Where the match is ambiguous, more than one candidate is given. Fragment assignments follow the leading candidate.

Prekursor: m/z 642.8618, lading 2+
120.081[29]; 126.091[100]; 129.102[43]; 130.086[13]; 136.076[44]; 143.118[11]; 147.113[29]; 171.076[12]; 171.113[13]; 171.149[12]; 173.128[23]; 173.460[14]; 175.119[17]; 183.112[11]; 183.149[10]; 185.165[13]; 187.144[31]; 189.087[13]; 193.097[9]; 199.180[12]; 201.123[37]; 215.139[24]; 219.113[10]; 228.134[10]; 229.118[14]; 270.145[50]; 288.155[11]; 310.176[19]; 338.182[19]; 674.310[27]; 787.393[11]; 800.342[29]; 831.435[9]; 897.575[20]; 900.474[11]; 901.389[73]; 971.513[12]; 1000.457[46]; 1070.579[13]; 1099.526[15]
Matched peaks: y1 = 175.119 | y6 = 674.310 | y7 = 787.393 | y8 = 900.474 | y9 = 971.513 | y10 = 1070.579 | b2 = 215.139 | a2 = 187.144
Matches:
* TIVAILPDTGER (50%)
* TIVALLPDTGER (50%)
These differ only by I and L, which have the same mass.

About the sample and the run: The proteins underwent trypsin digestion. The mass spectrometer used was Orbitrap Fusion, with HCD as the fragmentation method.